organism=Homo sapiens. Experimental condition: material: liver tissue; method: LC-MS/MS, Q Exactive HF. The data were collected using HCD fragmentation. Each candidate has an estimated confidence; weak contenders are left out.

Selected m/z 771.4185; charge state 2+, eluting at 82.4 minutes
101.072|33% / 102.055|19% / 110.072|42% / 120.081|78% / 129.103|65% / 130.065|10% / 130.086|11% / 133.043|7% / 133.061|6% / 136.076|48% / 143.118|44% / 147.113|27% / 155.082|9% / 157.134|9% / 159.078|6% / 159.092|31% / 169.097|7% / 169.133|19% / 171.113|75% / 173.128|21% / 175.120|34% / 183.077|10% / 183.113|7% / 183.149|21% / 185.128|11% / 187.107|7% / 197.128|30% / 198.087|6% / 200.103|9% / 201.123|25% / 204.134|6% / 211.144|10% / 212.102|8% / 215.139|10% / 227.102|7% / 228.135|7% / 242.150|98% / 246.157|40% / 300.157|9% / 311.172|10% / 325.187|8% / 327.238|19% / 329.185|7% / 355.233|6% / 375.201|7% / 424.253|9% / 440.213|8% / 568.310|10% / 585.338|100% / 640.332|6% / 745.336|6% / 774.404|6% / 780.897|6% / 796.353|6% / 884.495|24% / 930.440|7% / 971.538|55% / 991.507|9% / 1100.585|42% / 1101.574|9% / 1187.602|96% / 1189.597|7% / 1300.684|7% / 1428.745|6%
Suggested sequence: IGALSESLWPIEAR
Chance of being right: 99%
Molecular formula: C70H112N18O21
Precursor mass error: -1.6 ppm
Explained intensity: 60%
Bond coverage: 11 of 13
Measured neutral mass: 1540.822 Da
Residues whose order the peaks leave open: L8-W9, P10-I11
Assignments: 175.120 y1, 246.157 y2, 375.201 y3, 585.338 y5, 884.495 y7, 971.538 y8, 1100.585 y9, 1187.602 y10, 1300.684 y11, 1428.745 y13, 171.113 b2, 242.150 b3, 355.233 b4, 568.310 y5-NH3, 424.253 b5-H2O, 640.332 b7-H2O, 143.118 a2, 327.238 a4, 157.134 int. AL-CO, 173.128 int. LS-CO, 183.113 int. LS-H2O, 183.149 int. PI-CO, 185.128 int. AL, 201.123 int. LS, 211.144 int. PI, 329.185 int. GALS, 102.055 imm. E, 159.092 imm. W